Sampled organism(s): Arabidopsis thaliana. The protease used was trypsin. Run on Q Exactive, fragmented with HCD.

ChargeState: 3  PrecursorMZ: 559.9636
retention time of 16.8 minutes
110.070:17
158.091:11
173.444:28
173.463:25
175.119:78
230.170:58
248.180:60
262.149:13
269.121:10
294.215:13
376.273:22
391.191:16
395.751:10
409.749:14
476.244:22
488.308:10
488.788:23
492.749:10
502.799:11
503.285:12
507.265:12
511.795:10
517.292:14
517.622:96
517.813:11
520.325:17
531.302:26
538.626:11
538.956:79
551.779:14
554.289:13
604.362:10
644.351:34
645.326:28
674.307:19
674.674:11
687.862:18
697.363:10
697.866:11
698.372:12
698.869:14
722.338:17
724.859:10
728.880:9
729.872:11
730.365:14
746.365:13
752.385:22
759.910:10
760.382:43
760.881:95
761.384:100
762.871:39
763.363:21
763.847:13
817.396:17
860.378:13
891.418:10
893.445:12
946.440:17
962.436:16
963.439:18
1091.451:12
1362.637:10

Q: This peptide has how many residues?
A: Its length is 10 residues.

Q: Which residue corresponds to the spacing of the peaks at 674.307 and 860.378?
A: Here the gap is 186.071, a match for tryptophan (W) with its residue mass of 186.079.

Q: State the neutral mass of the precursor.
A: In daltons, 1676.869, from (m/z − 1.00728) × 3.

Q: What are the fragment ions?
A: [(175.119, "y1"), (391.191, "y3"), (674.307, "y6"), (860.378, "y7"), (1091.451, "y9"), (294.215, "b1++"), (409.749, "b3++"), (531.302, "b5++"), (644.351, "b7++"), (687.862, "b8++"), (752.385, "b9++"), (158.091, "y1-NH3"), (554.289, "prec-NH3+++"), (230.170, "cleaved tag")]

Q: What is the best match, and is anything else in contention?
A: [TMT6plex]-K[TMT6plex]AC[Carbamidomethyl]WGPESER - secure

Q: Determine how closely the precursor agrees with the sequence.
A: The calculated m/z equals 559.9643; accordingly, the error equals -1.2 ppm.

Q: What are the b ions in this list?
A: b1, b3, b5, b7, b8 and b9.

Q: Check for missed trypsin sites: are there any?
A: Uncut after K1; total 1.

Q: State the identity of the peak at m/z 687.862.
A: m/z: 687.862 | Ion: b8++ | Description: the first 8 residues (KACWGPES), charge 2+